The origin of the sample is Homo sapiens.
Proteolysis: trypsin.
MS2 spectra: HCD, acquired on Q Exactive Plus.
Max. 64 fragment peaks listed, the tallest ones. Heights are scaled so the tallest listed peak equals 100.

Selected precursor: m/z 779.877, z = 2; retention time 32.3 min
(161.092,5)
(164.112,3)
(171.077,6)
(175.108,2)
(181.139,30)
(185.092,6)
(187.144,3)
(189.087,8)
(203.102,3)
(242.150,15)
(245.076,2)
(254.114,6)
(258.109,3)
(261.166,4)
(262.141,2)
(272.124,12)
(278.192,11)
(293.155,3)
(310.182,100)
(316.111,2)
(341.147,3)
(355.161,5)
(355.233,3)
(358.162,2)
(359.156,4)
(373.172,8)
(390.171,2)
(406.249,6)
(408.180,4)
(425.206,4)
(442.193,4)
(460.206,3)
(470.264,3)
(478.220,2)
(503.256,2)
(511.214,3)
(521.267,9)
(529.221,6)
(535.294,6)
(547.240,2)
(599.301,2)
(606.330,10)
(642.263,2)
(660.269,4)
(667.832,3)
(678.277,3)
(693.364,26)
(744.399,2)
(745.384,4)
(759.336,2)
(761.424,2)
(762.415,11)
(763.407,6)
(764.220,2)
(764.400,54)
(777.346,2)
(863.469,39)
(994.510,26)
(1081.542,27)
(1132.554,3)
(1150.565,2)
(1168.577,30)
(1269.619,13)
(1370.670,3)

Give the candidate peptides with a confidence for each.
TSTTSSMVASAEQPR[+6.0201] - 99%

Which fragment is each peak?
y1 +R[+6.0201] at 181.139 | y2 +P at 278.192 | y3 +Q at 406.249 | y4 +E at 535.294 | y5 +A at 606.330 | y6 +S at 693.364 | y7 +A at 764.400 | y8 +V at 863.469 | y9 +M at 994.510 | y10 +S at 1081.542 | y11 +S at 1168.577 | y12 +T at 1269.619 | y13 +T at 1370.670 | b2 +TS at 189.087 | b5 +TTS at 478.220 | y1-17 at 164.112 | y2-17 at 261.166 | y11-18 at 1150.565 | b2-18 at 171.077 | b3-18 at 272.124 | b4-18 at 373.172 | b5-18 at 460.206 | b6-18 at 547.240 | b7-18 at 678.277 | b8-18 at 777.346 | a2 at 161.092 | a3 at 262.141 | internal TT-28 at 175.108 | internal TT-18 at 185.092 | internal TT at 203.102 | internal EQ at 258.109 | internal EQP at 355.161 | internal ASAE at 359.156

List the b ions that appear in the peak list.
b2 and b5.

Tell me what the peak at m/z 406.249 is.
At m/z 406.249: y3, corresponding to the last 3 residues (QPR), charge 1+.

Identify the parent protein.
Protein phosphatase inhibitor 2 family member B (PPP1R2B, Q6NXS1), residues 19 to 33 (shared; other genes: 1).